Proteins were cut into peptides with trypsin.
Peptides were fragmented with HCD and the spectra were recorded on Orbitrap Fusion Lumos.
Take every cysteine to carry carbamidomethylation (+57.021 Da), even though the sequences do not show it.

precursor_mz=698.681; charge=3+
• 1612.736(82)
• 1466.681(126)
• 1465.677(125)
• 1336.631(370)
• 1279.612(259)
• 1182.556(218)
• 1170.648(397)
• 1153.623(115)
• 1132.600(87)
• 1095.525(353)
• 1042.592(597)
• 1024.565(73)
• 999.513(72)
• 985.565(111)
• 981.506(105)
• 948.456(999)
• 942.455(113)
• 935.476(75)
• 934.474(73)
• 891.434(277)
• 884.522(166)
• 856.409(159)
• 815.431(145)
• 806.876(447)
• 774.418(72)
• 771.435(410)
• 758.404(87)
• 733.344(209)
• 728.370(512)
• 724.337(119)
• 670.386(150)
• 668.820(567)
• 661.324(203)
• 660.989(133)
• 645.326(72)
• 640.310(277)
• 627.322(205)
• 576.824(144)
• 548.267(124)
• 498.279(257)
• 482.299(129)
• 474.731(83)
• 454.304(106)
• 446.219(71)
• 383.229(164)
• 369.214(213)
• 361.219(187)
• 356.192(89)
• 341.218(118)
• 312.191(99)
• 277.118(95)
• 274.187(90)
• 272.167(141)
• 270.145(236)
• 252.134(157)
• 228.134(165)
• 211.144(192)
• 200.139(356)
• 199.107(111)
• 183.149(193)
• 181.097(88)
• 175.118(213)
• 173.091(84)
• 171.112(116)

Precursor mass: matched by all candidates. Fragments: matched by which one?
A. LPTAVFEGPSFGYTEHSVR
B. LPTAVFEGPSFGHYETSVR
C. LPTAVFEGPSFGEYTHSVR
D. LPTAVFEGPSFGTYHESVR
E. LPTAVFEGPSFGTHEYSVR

Option A, LPTAVFEGPSFGYTEHSVR.

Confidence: very high
Annotated peaks: 171.112 (int(AV)), 173.091 (int(TA)), 175.118 (y1), 181.097 (int(PT-H2O)), 183.149 (a2), 199.107 (int(PT)), 211.144 (b2), 252.134 (int(PTA-H2O)), 270.145 (int(PTA)), 274.187 (y2), 277.118 (int(FE)), 312.191 (b3), 361.219 (y3), 369.214 (int(PTAV)), 383.229 (b4), 446.219 (y7²⁺), 454.304 (a5), 474.731 (y8²⁺), 482.299 (b5), 498.279 (y4), 548.267 (y9²⁺), 627.322 (y5), 640.310 (y11²⁺), 645.326 (int(PTAVFE)), 660.989 (y18³⁺), 661.324 (y18³⁺ isotope), 668.820 (y12²⁺), 724.337 (y13-H2O²⁺), 728.370 (y6), 733.344 (y13²⁺), 758.404 (b7), 806.876 (y14²⁺), 815.431 (b8), 856.409 (y15²⁺), 891.434 (y7), 942.455 (y17²⁺), 948.456 (y8), 981.506 (b10-H2O), 999.513 (b10), 1095.525 (y9), 1182.556 (y10), 1279.612 (y11), 1336.631 (y12), 1465.677 (y13), 1466.681 (y13 isotope), 1612.736 (y14)